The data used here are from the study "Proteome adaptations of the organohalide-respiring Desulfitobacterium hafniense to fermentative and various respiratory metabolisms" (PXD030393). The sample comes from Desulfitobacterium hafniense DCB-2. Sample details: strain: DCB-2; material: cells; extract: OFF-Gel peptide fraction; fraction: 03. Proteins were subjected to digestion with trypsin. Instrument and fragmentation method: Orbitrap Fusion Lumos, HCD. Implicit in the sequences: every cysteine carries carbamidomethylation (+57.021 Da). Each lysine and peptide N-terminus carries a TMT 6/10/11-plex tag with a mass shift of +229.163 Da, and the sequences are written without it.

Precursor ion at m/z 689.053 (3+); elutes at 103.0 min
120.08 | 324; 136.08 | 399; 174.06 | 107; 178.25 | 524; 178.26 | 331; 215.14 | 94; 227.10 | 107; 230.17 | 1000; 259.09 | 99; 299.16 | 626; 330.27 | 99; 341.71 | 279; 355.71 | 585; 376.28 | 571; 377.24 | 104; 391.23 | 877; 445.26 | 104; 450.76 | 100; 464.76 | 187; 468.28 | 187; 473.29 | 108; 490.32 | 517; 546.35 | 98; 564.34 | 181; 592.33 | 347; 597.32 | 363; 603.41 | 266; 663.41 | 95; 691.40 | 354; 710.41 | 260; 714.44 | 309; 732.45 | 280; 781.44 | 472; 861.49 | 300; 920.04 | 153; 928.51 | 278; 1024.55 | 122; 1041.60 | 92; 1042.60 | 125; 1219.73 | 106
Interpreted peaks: 376.28 y1 +K | 490.32 y2 +N | 603.41 y3 +L | 732.45 y4 +E | 861.49 y5 +E | 1024.55 y6 +Y | 468.28 b2 +TH | 597.32 b3 +E | 299.16 b3++ | 710.41 b4 +L | 355.71 b4++ | 781.44 b5 +A | 391.23 b5++ | 928.51 b6 +F | 464.76 b6++ | 1041.60 b7 +L | 473.29 y2-NH3 | 714.44 y4-H2O | 259.09 EE internal | 120.08 immonium F | 136.08 immonium Y | 230.17 cleaved tag
Candidate: THELAFLYEELNK
Probability: 99%
Modified residues: only the fixed ones
Calculated monoisotopic mass: 2064.1297 Da
Protein match: ATP-dependent helicase/deoxyribonuclease subunit B (addB, B8FXD8)
Location: 152-164
Organism: Desulfitobacterium hafniense
Neutral mass: 2064.137 Da
Order taken from the database: T1-H2